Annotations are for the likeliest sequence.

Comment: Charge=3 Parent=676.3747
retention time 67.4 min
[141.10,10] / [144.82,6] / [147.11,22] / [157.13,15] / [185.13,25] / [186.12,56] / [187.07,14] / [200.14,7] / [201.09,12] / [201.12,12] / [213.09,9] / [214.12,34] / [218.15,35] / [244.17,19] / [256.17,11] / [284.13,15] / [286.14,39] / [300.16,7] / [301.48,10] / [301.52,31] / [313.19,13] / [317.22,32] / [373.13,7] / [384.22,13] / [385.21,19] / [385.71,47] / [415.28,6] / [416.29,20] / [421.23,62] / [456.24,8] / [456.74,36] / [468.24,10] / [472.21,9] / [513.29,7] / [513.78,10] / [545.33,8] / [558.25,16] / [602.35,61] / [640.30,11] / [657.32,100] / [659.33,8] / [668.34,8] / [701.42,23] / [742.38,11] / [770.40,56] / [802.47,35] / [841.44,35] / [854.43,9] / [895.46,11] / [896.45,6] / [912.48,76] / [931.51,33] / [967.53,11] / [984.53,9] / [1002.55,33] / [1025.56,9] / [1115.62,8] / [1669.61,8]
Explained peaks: 147.11 [y_1]; 218.15 [y_2]; 317.22 [y_3]; 416.29 [y_4]; 545.33 [y_5]; 602.35 [y_6]; 701.42 [y_7]; 802.47 [y_8]; 931.51 [y_9]; 1002.55 [y_10]; 1115.62 [y_11]; 186.12 [b_1]; 558.25 [b_5]; 657.32 [b_6]; 770.40 [b_7]; 385.71 [b_7^2+]; 841.44 [b_8]; 421.23 [b_8^2+]; 912.48 [b_9]; 456.74 [b_9^2+]; 1025.56 [b_10]; 513.29 [b_10^2+]; 200.14 [y_2-18]; 201.12 [y_2-17]; 984.53 [y_10-18]; 284.13 [b_2-17]; 640.30 [b_6-17]; 157.13 [int LA-28]; 185.13 [int LA]; 187.07 [int DA]; 201.09 [int AE]; 256.17 [int LAA]; 286.14 [int DAV]; 373.13 [int DADA]; 385.21 [int ALAE]
Top candidate: [+57.0215]-KDADAVLAALAETVGEVVAK
Probability: 80%
Runners-up: K[+57.0215]DADAVLAALAETVGEVVAK - 10%
The doubt is over which residue is modified.
Protein's organism: Streptomyces peucetius

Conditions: Species: Streptomyces peucetius subsp. caesius. Protease: trypsin. The measurements used Q Exactive HF as the mass spectrometer and HCD for fragmentation.